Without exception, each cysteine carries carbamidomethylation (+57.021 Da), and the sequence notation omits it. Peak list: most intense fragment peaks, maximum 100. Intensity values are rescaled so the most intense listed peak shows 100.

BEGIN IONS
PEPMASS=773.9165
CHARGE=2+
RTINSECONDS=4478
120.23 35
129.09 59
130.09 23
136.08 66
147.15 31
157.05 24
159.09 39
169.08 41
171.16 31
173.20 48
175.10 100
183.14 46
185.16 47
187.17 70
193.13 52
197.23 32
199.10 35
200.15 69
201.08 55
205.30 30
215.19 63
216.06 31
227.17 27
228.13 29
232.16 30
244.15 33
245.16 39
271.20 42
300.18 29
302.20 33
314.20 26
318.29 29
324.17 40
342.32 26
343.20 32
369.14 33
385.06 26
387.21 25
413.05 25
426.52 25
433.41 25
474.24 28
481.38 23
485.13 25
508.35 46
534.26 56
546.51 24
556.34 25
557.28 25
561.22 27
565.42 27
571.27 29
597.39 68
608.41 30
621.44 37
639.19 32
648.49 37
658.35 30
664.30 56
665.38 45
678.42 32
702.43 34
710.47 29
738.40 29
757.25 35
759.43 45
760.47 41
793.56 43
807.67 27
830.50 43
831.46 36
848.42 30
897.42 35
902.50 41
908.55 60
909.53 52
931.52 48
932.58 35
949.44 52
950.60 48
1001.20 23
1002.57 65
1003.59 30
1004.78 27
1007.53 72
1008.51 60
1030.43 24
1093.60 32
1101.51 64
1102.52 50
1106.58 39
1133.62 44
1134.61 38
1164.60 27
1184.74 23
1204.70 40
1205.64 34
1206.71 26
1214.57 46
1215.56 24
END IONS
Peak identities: y1 (175.10), y6 (702.43), y7 (759.43), y8 (830.50), y9 (931.52), y10 (1002.57), y11 (1133.62), y12 (1204.70), b2 (215.19), b3 (343.20), y1-H2O (157.05), a2 (187.17), y9 isotope (932.58), y10 isotope (1003.59), y11 isotope (1134.61), y12 isotope (1205.64)
Interpretation: TLQAMATAGVVDTLR
Estimated confidence: 90%
Other contenders: -
Elemental formula: C65H115N19O22S; Calculated mass: 1545.8185 Da; Precursor error: -0.0 ppm; Intensity explained: 19%; Source protein: Ferric uptake regulation protein (MSMEG_4487, A0R0S1); Species: Mycolicibacterium smegmatis; Neutral mass: 1545.818 Da; Residues whose order the peaks leave open: T1-L2, V10-L14

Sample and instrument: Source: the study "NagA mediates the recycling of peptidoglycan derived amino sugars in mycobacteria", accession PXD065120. The sample is from Mycolicibacterium smegmatis. Sample conditions: material: whole cells; medium: Middlebrook 7H9; time: mid-exponential phase (OD600 0.8); genotype: nagA deletion mutant. Proteolysis: trypsin. Note that the instrument was Orbitrap Fusion. Fragments were measured at unit resolution, so match them within 0.5 m/z.